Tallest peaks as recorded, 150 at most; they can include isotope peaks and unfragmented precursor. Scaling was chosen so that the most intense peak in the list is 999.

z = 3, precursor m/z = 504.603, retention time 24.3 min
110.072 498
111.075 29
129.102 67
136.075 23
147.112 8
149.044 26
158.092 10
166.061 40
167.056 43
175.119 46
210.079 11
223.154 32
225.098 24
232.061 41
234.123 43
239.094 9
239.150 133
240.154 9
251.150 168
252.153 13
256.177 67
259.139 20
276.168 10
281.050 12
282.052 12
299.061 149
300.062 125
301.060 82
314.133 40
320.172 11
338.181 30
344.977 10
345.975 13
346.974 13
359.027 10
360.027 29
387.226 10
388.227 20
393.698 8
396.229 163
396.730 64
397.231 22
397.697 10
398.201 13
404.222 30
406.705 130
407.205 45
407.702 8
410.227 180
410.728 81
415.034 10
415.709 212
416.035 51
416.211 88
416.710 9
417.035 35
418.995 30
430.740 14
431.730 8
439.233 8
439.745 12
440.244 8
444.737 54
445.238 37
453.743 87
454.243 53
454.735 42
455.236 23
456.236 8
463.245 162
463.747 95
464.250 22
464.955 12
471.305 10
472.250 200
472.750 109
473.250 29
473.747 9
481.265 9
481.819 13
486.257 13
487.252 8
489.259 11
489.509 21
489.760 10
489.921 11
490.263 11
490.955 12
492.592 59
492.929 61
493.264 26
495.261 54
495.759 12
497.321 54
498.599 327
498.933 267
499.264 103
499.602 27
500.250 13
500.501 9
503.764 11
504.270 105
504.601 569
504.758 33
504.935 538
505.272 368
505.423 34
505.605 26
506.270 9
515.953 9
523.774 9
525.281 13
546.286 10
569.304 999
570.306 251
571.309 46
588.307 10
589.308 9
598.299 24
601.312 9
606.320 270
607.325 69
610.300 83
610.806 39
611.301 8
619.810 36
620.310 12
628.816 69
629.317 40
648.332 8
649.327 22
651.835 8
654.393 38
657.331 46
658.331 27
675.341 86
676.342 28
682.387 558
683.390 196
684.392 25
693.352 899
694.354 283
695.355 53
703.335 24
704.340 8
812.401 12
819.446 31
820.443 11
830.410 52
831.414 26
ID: VRPTDLHSTTQTR
ID confidence: 0.99
Modified residues: none; Theoretical neutral mass: 1510.7852 Da; Taxon: Homo sapiens; Order taken from the database: V1-R2, P3-D5
Assignments: 569.304 -> b5 | 693.352 -> y6 | 504.601 -> p³⁺ | 682.387 -> b6 | 504.935 -> p³⁺+i | 110.072 -> H immonium | 505.272 -> p³⁺+2i | 498.599 -> p-H2O³⁺ | 694.354 -> y6+i | 606.320 -> y5 | 498.933 -> p-H2O³⁺+i | 570.306 -> b5+i | 415.709 -> y7²⁺ | 472.250 -> y8²⁺ | 683.390 -> b6+i | 410.227 -> b7²⁺ | 251.150 -> internal LH | 463.245 -> y8-H2O²⁺ | 239.150 -> b2-NH3 | 406.705 -> y7-H2O²⁺ | 472.750 -> y8²⁺+i | 499.264 -> p-H2O³⁺+2i | 463.747 -> y8-H2O²⁺+i | 416.211 -> y7²⁺+i | 453.743 -> b8²⁺ | 675.341 -> y6-H2O | 610.300 -> b11-NH3²⁺ | 410.728 -> b7²⁺+i | 628.816 -> y11²⁺ | 607.325 -> y5+i | 256.177 -> b2 | 444.737 -> b8-H2O²⁺ | 495.261 -> b9-H2O²⁺ | 695.355 -> y6+2i | 454.243 -> b8²⁺+i | 830.410 -> y7 | 571.309 -> b5+2i | 175.119 -> y1 | 407.205 -> y7-H2O²⁺+i | 629.317 -> y11²⁺+i | 314.133 -> internal PTD | 610.806 -> b11-NH3²⁺+i | 654.393 -> a6 | 445.238 -> b8-H2O²⁺+i | 619.810 -> y11-H2O²⁺ | 223.154 -> internal LH-CO | 819.446 -> b7 | 404.222 -> y3 | 338.181 -> internal LHS | 111.075 -> H immonium+i | 473.250 -> y8²⁺+2i | 676.342 -> y6-H2O+i | 499.602 -> p-H2O³⁺+3i | 831.414 -> y7+i | 505.605 -> p³⁺+3i | 684.392 -> b6+2i | 225.098 -> internal HS | 464.250 -> y8-H2O²⁺+2i | 259.139 -> y2-NH3 | 252.153 -> internal LH+i | 812.401 -> y7-H2O | 620.310 -> y11-H2O²⁺+i | 495.759 -> b9-H2O²⁺+i | 320.172 -> internal LHS-H2O | 820.443 -> b7+i | 276.168 -> y2 | 158.092 -> y1-NH3 | 588.307 -> y5-H2O | 473.747 -> y8²⁺+3i | 240.154 -> b2-NH3+i | 416.710 -> y7²⁺+2i | 407.702 -> y7-H2O²⁺+2i

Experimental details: Sampled organism(s): Homo sapiens. The experiment used HCD for fragmentation.